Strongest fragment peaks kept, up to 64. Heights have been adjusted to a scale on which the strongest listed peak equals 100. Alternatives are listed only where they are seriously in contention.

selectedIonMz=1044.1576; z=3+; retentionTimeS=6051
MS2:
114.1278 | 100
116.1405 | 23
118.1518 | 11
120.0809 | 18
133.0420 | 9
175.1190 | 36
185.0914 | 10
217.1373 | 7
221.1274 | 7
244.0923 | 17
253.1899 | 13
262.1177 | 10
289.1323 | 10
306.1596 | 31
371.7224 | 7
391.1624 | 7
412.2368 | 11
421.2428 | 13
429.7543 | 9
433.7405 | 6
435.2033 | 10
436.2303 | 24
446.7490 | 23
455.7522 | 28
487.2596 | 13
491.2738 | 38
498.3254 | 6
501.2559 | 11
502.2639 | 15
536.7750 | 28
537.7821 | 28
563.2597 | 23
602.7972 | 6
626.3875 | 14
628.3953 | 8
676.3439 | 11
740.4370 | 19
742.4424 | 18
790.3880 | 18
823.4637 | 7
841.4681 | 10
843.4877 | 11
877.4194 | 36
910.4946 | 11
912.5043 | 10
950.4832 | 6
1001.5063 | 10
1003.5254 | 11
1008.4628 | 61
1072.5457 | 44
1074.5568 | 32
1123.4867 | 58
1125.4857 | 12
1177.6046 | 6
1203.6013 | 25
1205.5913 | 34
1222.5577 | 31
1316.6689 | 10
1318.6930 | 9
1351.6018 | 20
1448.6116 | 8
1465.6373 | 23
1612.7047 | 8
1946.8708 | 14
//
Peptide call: [Dimethyl]-LK[Dimethyl]EAQNTC[Carbamidomethyl]AMLTTFNEVDMSNIQEMR
Est. probability: 90%
Modified residues: dimethylation on the N-terminus, dimethylation on K2 and carbamidomethylation on C8 | Precursor mass error: -3.0 ppm | Matched intensity: 63% | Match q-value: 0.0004 | From protein: Dihydrolipoyllysine-residue succinyltransferase component of 2-oxoglutarate dehydrogenase complex, mitochondrial (Dlst, Q9D2G2) | Location: 239-264 | Taxon: Mus musculus | Precursor neutral mass: 3129.451 Da | Residues the ladder does not order: L1-A4
Peak identities: 114.1278 a1, 1008.4628 y8, 1123.4867 y9, 1072.5457 b9, 877.4194 y7, 175.1190 y1, 306.1596 y2, 1222.5577 y10, 536.7750 b9(2+), 1203.6013 b10, 1465.6373 y12, 563.2597 y4, 1351.6018 y11, 740.4370 b6, 790.3880 y6, 120.0809 imm(F), 244.0923 int. NE, 626.3875 b5, 421.2428 b7(2+), 676.3439 y5, 412.2368 b7-18(2+), 501.2559 b8(2+), 435.2033 y3, 262.1177 int. FN, 1316.6689 b11, 841.4681 b7, 1001.5063 b8, 289.1323 y2-17, 133.0420 imm(C(cam)), 1612.7047 y13, 1448.6116 y12-17, 823.4637 b7-18, 391.1624 int. FNE, 498.3254 b4

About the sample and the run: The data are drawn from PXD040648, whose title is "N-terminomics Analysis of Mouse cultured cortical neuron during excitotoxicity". The material is from Mus musculus. Sample conditions: strain: C57BL/6; material: primary cortical neurons (embryonic, 7 days in vitro); medium: neurobasal medium with B27; extract: N-terminal peptide enrichment (TAILS); fraction: fraction 1. Proteolysis was carried out with trypsin. Setup: LTQ Orbitrap, HCD.